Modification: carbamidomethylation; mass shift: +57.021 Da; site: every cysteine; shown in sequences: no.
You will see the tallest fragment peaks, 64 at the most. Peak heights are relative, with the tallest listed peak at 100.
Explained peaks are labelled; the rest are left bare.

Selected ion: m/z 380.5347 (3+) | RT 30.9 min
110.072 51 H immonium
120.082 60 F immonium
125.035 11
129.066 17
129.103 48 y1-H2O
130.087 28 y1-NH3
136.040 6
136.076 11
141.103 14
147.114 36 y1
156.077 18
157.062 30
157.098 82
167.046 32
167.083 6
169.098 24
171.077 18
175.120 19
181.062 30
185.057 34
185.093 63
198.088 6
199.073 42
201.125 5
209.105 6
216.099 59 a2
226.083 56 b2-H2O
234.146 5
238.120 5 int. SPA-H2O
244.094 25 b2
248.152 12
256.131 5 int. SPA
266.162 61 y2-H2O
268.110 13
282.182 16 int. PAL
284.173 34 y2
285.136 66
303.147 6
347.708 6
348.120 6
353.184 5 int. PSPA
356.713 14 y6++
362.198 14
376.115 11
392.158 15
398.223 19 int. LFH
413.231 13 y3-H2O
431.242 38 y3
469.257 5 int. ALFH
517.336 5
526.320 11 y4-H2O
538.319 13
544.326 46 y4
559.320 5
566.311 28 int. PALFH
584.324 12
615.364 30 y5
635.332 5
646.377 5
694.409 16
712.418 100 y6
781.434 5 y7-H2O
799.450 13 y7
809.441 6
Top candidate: NEPSPALFHK, probability 99%
Modifications: none
Mass error: +4.5 ppm
Explained intensity: 54%
Bonds covered: 8 of 9
Protein match: Histone-lysine N-methyltransferase SMYD1 (SMYD1, Q8NB12)
Residues: 479-488
Taxon: Homo sapiens
Residues the ladder does not order: N1-E2

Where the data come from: The specimen is from Homo sapiens. Ions fragmented via HCD.